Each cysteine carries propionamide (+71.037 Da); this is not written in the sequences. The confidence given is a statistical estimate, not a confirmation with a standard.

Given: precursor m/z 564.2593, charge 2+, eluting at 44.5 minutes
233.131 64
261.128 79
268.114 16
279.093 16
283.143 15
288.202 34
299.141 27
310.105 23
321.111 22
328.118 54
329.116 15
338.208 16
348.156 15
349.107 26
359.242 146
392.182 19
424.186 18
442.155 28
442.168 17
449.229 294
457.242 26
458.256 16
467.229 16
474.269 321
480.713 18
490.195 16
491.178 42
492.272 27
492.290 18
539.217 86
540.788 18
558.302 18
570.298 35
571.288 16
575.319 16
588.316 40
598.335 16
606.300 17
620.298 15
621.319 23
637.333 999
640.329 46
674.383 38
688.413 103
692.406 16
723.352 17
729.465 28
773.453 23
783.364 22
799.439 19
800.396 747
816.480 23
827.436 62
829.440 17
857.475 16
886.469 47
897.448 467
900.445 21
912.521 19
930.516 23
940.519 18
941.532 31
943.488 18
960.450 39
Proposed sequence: DDPYYDIAR, high, 99%
Mods: none
Calculated monoisotopic mass: 1126.4931 Da
Precursor error: +9.7 ppm
Cleavages seen: 5 of 8
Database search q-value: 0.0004
Protein: Rho GTPase-activating protein 1 (ARHGAP1, Q07960)
Termini: one end was not made by the enzyme
Fragment ions: [(359.242, "y3"), (474.269, "y4"), (637.333, "y5"), (800.396, "y6"), (897.448, "y7"), (449.229, "y7^2"), (328.118, "b3"), (491.178, "b4"), (457.242, "y4-NH3"), (783.364, "y6-NH3"), (310.105, "b3-H2O"), (392.182, "int YDI"), (424.186, "int PYY"), (539.217, "int DPYY")]

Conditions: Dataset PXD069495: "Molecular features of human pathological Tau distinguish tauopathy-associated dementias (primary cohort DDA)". The sample under study is from Homo sapiens. Experimental condition: material: cerebral cortex; clinical group: Alzheimer disease; extract: sarkosyl-insoluble fraction. Enzyme used for proteolysis: trypsin. These spectra were measured on timsTOF Pro.